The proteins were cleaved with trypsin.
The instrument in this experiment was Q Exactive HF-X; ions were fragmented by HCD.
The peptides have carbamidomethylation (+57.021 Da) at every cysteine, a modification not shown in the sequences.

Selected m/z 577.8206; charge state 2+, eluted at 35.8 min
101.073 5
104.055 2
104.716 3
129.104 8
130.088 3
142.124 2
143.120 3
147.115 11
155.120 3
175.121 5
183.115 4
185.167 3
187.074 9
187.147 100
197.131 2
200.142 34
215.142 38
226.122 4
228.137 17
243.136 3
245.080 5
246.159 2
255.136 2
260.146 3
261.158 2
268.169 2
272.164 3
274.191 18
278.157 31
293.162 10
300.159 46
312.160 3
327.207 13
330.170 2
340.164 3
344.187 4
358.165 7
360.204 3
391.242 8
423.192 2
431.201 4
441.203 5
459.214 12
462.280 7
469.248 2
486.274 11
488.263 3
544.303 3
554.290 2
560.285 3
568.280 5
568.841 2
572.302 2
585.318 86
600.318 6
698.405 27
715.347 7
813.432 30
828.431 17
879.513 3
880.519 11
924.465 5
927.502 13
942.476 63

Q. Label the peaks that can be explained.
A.
* 101.07 = Q immonium
* 129.10 = y1-H2O
* 130.09 = y1-NH3
* 147.12 = y1
* 200.14 = a2
* 228.14 = b2
* 261.16 = y2
* 327.21 = b3
* 469.25 = y4-NH3
* 486.27 = y4
* 600.32 = y5
* 715.35 = y6
* 828.43 = y7
* 927.50 = y8

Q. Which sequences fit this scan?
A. NLVIDNPQNK
Conf.: very strong, 99%
Another precursor seems to contribute: TLEDLPQNAR/2 at m/z 578.81, with y1 175.12, b2 215.14, y2 246.16, b3 344.19, y3 360.20, b4 459.21, y4 488.26, b5 572.30, y5 585.32, y6 698.41, y7 813.43, y8 942.48